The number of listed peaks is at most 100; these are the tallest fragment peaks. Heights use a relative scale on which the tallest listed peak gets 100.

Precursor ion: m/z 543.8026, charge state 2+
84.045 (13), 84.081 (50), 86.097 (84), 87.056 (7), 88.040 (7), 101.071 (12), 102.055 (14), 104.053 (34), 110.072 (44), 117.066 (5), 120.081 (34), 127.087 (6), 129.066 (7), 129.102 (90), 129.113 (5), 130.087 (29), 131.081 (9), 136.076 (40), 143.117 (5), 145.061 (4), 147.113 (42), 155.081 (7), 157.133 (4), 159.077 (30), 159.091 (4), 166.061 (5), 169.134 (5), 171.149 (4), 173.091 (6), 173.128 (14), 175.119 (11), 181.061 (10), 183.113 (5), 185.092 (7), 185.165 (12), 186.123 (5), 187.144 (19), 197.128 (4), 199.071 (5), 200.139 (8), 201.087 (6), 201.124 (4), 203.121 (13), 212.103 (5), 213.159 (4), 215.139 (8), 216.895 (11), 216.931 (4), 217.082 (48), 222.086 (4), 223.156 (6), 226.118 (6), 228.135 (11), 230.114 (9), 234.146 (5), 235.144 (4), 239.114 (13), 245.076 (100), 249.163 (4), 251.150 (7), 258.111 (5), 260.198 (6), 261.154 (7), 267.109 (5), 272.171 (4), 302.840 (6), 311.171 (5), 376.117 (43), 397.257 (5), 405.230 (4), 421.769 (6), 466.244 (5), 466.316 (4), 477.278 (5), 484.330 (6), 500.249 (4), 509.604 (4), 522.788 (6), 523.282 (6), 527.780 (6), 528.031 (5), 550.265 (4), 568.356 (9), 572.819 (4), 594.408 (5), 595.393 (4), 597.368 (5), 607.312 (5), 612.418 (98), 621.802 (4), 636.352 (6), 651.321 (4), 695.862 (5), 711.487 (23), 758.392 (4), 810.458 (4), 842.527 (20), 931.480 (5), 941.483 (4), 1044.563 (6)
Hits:
* DEMVPRLVK: secure
Formula: C47H83N13O14S; Error: +0.3 ppm; Share of listed intensity explained: 55%; Cleavages seen: 4 of 8; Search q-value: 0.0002; Protein match: Protein RCC2 (Rcc2, Q8BK67); Residues: 367-375; Observed mass: 1085.591 Da
Ion assignments:
| m/z | ion |
|---|---|
| 84.045 | imm E-H2O |
| 84.081 | imm K-NH3 |
| 86.097 | imm L/I |
| 88.040 | a1 |
| 102.055 | imm E |
| 104.053 | imm M |
| 129.102 | y1-H2O |
| 129.113 | imm R |
| 130.087 | y1-NH3 |
| 147.113 | y1 |
| 169.134 | internal VP-CO |
| 185.165 | internal LV-CO |
| 197.128 | internal VP |
| 213.159 | internal LV |
| 217.082 | a2 |
| 245.076 | b2 |
| 376.117 | b3 |
| 421.769 | y7++ |
| 466.316 | internal VPRL |
| 477.278 | y8-H2O++ |
| 595.393 | y5-NH3 |
| 612.418 | y5 |
| 711.487 | y6 |
| 842.527 | y7 |

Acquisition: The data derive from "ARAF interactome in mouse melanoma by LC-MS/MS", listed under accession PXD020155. This sample is of Mus musculus origin. The sample: strain: NRAS-mutated mouse melanoma cells; material: cultured melanoma cells; medium: HAM F-12 with 10% fetal bovine serum; extract: anti-ARAF immunoprecipitation, on-bead tryptic digest. Cleaved with trypsin. Instrument = Q Exactive HF-X; fragmentation = HCD.